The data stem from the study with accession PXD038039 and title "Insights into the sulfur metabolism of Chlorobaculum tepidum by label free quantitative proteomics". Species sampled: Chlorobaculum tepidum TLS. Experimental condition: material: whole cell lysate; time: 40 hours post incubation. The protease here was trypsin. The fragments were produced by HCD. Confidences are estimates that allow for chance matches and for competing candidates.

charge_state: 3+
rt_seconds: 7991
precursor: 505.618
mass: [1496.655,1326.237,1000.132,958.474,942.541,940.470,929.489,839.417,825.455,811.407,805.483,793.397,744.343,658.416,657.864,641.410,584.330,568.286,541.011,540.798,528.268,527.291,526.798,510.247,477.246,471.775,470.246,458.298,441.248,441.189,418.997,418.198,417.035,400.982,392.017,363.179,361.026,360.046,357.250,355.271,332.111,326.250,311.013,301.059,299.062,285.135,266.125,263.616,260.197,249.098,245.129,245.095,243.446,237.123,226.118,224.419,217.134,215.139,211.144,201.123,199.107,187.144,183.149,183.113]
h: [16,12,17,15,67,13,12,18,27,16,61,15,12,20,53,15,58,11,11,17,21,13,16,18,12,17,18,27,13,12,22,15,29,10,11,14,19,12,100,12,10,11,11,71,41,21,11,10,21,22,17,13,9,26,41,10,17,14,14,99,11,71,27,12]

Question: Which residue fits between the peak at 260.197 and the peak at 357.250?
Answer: A gap of 97.053 fits proline (P), residue mass 97.053.

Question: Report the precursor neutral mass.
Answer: It is 1513.832 Da, since (m/z − 1.00728) × 3 gives that value.

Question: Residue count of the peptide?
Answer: Residue count: 13.

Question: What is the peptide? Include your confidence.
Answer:
- TVFPQHFSITPLK: 0.99

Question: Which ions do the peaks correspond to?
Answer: 183.113 = b2-H2O | 201.123 = b2 | 260.197 = y2 | 357.250 = y3 | 363.179 = internal PQH | 458.298 = y4 | 471.775 = y8++ | 510.247 = internal FPQH | 526.798 = y9-H2O++ | 527.291 = y9-NH3++ | 584.330 = y10++ | 657.864 = y11++ | 658.416 = y6 | 805.483 = y7 | 839.417 = b7-H2O | 942.541 = y8

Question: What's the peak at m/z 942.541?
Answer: The signal at m/z 942.541 is annotated y8: the last 8 residues (HFSITPLK), charge 1+.

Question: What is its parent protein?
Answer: CHAD domain-containing protein (CT0884, Q8KE09), residues 152 to 164.